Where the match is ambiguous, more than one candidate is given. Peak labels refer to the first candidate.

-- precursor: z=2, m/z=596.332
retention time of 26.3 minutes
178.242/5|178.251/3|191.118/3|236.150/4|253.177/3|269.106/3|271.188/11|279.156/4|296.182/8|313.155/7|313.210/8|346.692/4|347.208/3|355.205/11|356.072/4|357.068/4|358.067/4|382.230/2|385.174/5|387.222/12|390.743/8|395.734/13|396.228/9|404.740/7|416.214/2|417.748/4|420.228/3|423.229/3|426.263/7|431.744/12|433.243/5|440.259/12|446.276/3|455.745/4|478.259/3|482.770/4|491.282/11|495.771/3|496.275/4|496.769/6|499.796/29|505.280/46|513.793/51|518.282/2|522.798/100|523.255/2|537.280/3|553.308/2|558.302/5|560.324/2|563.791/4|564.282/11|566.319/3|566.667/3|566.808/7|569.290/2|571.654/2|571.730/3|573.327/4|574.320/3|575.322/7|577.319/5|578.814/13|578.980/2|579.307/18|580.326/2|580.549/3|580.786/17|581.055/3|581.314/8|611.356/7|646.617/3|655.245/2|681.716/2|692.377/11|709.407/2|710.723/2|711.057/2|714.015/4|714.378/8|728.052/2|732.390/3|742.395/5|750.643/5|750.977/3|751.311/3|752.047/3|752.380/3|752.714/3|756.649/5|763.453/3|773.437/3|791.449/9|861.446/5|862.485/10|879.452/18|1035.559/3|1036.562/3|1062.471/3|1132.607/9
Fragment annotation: 296.18 is b2-NH3 | 313.16 is y2 | 313.21 is b2 | 346.69 is b5-NH3++ | 355.21 is b5++ | 395.73 is b6-H2O++ | 396.23 is b6-NH3++ | 404.74 is b6++ | 431.74 is b7-NH3++ | 433.24 is b3-NH3 | 440.26 is b7++ | 446.28 is internal-KVAF | 505.28 is b8-NH3++ | 513.79 is b8++ | 518.28 is y8++ | 564.28 is b4-NH3 | 581.31 is b4 | 611.36 is y5 | 692.38 is b5-NH3 | 709.41 is b5 | 742.40 is y6 | 791.45 is b6-NH3 | 862.49 is b7-NH3 | 879.45 is y7 | 1035.56 is y8 | 1036.56 is y8 isotope
Assignment: RRHMKVAFF - near certain
Modifications: none
Bond coverage: 8 of 8
Order not fixed by the main ion series: none

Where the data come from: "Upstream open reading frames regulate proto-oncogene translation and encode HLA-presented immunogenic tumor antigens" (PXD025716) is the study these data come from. Organism(s): Homo sapiens. Conditions of this sample: material: CD34-enriched hematopoietic progenitor cells from mobilized blood; clinical group: benign (no hematological malignancy); extract: HLA class I peptides (W6/32 immunoaffinity); method: nano-LC-MS/MS, Orbitrap Fusion Lumos, CID, positive. No enzymatic digestion preceded the measurement of these peptides. MS2 fragmentation method: CID.